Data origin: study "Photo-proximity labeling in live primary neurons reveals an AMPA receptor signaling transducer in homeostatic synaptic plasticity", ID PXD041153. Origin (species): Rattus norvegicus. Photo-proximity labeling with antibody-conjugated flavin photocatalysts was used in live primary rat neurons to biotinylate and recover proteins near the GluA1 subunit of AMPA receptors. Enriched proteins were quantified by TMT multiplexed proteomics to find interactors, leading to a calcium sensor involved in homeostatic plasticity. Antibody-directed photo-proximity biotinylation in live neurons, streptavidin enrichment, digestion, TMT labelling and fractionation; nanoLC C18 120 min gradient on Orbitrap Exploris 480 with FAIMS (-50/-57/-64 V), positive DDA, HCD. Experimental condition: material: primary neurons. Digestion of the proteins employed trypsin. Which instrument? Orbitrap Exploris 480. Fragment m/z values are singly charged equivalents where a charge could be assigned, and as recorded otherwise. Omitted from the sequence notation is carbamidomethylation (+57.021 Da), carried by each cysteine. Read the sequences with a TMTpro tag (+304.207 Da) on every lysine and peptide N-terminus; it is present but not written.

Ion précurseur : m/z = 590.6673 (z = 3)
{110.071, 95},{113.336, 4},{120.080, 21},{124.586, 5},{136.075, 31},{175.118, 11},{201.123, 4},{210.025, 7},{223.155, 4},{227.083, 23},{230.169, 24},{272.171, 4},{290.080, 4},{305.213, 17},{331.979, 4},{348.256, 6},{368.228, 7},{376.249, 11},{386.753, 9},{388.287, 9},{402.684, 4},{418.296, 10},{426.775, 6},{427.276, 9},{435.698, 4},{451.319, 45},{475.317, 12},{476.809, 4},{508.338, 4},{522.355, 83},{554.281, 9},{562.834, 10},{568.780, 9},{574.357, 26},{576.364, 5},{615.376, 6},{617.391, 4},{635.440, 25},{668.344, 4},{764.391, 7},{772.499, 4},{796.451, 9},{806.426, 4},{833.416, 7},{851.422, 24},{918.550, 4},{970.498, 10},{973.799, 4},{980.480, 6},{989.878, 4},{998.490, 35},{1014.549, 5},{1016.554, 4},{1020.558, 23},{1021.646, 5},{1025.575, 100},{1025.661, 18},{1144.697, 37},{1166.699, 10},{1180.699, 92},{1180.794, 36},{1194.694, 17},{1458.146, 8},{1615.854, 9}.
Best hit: AVCESFHLAK (high)
Theoretical neutral mass: 1768.9791 Da
Explained intensity: 39%
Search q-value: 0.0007
Precursor neutral mass: 1768.980 Da
Residues whose order the peaks leave open: C3-E4
Ions assigned:
- imm. H, 110.071
- imm. F, 120.080
- intact tag, 305.213
- a1, 348.256
- b1, 376.249
- y4²⁺, 386.753
- y1, 451.319
- b2, 475.317
- y2, 522.355
- y3, 635.440
- b4, 764.391
- y4, 772.499
- b5-H2O, 833.416
- b5, 851.422
- a6, 970.498
- b6-H2O, 980.480
- b6, 998.490